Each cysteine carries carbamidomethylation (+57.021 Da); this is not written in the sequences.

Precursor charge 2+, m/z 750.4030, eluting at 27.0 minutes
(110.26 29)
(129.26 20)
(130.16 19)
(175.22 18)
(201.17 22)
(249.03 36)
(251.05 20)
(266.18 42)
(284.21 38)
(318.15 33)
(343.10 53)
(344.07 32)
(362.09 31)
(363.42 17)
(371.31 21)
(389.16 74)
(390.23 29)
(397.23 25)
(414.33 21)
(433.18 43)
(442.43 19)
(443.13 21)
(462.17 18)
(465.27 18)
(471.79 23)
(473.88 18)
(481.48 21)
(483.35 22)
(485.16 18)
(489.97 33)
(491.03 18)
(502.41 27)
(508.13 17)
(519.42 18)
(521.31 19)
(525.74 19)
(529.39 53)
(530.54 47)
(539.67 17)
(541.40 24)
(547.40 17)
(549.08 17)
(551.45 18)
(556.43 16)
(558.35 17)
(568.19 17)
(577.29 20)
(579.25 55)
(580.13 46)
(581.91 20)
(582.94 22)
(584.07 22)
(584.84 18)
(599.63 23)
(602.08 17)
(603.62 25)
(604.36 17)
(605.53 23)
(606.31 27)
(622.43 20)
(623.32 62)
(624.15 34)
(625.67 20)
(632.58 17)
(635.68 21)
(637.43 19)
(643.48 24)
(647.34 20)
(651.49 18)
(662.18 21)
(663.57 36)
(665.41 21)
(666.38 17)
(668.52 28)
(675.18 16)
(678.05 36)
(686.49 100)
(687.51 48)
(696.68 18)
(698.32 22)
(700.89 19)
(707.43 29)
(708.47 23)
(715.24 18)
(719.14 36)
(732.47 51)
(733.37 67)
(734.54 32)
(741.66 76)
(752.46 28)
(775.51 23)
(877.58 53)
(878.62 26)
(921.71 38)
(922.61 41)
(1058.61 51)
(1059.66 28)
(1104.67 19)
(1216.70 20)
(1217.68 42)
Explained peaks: 284.21 = y2 | 397.23 = y3 | 623.32 = y5 | 433.18 = y7++ | 921.71 = y8 | 1058.61 = y9 | 700.89 = y13++ | 343.10 = b4 | 442.43 = b5 | 579.25 = b6 | 877.58 = b9 | 1216.70 = b12 | 266.18 = y2-H2O | 606.31 = y5-NH3 | 414.33 = a5 | 129.26 = a2 or y1-H2O | 741.66 = p-H2O++ | 110.26 = immonium H | 878.62 = b9 isotope | 1059.66 = y9 isotope
Candidate peptides:
  VGGEVHGLQPELHK: very high
Chemical formula: C66H106N20O20 | Error: +1.5 ppm | Intensity explained: 26% | Bond coverage: 8 of 13 | Stretches of unproven order: G2-E4, L8-Q9, P10-E11, H13-K14

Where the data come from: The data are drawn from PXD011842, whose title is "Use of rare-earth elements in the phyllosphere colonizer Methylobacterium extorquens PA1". Species sampled: Methylorubrum extorquens PA1. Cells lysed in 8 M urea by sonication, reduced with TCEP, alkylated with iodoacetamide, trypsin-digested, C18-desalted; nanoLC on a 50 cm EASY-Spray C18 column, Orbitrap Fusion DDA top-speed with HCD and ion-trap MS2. Recorded for this sample: strain: PA1; material: bacterial cells. The protease used was trypsin. Spectra were acquired by HCD fragmentation; the instrument was Orbitrap Fusion. Expect fragment mass errors of up to 0.5 m/z.